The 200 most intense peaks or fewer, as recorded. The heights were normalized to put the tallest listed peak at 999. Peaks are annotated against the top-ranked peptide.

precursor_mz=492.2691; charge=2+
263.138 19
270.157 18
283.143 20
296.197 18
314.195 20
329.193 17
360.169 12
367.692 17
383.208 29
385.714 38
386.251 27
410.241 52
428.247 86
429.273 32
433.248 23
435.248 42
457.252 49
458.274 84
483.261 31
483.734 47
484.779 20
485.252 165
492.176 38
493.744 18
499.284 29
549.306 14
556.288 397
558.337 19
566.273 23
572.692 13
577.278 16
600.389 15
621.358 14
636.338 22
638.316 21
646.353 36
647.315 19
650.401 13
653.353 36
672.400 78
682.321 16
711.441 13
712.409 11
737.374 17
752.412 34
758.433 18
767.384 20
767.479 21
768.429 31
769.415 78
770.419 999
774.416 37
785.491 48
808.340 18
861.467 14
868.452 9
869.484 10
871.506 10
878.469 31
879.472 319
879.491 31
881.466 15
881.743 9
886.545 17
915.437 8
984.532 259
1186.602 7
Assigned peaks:
385.714 → y5^2
410.241 → b3-H2O
428.247 → b3
435.248 → y6^2
483.261 → prec-H2O^2
485.252 → y3
499.284 → b4
556.288 → y4
646.353 → b5
770.419 → y5
869.484 → y6
Best hit: NVK(+86.04)AFYR 0.90
Elemental formula: C46H70N12O12
Theoretical neutral mass: 982.5236 Da
Precursor mass error: +0.0 ppm
Intensity explained: 50%
From protein: Mitochondrial import receptor subunit TOM34 (Tomm34, Q9CYG7)
Protein positions: 260-266
Species: Mus musculus
Measured neutral mass: 982.524 Da
Residues the ladder does not order: Y6-R7

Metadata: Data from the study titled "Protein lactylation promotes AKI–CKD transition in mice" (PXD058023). The biological source of the sample is Mus musculus. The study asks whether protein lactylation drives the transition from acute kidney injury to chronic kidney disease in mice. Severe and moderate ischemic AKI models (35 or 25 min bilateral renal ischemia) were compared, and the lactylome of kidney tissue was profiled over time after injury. Conditions of this sample: material: kidney. Protease for the digest: trypsin. For these measurements the instrument was timsTOF Pro. Where isotope peaks gave a fragment's charge, it was converted to its singly charged m/z.